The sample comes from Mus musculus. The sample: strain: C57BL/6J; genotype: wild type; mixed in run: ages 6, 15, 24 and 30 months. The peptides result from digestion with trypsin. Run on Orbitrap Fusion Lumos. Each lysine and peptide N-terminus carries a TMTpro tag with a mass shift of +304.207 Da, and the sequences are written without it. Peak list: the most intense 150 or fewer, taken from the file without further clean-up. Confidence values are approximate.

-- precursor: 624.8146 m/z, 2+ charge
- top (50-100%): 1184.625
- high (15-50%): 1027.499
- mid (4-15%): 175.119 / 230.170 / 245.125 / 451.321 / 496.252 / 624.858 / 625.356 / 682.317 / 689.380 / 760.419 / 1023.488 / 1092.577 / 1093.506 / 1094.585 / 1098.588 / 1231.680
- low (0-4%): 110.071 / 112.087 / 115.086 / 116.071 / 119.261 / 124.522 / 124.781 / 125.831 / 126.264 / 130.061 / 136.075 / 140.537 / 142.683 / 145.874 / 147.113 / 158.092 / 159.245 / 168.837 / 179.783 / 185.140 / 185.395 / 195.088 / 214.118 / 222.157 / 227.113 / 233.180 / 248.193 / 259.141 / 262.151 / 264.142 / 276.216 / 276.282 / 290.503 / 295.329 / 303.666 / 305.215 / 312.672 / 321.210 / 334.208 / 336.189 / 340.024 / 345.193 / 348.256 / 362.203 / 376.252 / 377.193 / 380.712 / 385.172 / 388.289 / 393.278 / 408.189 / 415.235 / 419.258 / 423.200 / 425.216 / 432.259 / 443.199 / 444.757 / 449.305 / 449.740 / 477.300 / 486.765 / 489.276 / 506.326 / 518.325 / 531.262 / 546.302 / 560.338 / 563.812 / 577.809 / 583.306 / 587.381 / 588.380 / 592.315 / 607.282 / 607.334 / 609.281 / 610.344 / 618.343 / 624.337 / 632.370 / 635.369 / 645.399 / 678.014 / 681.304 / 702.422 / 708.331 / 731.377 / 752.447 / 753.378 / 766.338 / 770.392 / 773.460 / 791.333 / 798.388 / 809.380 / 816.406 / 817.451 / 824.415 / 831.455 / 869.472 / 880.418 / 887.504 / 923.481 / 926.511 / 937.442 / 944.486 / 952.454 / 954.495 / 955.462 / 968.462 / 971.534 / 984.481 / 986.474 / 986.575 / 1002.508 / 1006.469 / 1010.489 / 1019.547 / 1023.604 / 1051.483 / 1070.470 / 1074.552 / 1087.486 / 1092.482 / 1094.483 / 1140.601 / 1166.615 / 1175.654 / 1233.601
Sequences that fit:
* ATM(ox)EAYSR: probable, 90%
Calculated mass: 1247.6141 Da
Explained intensity: 18%
Bonds covered: 6 of 7
Protein match: Annexin A7 (Anxa7, Q07076)
Neutral mass: 1247.615 Da
Peak annotations: 112.087 imm R-NH3 | 136.075 imm Y | 158.092 y1-NH3 | 175.119 y1 | 245.125 y2-NH3 | 262.151 y2 | 305.215 cleaved tag | 348.256 a1 | 376.252 b1 | 408.189 y3-NH3 | 425.216 y3 | 449.305 a2 | 477.300 b2 | 496.252 y4 | 560.338 b3-CH4SO | 607.282 y5-H2O | 689.380 b4-CH4SO | 708.331 y6-CH4SO | 753.378 b4 | 760.419 b5-CH4SO | 809.380 y7-CH4SO | 824.415 b5 | 923.481 b6-CH4SO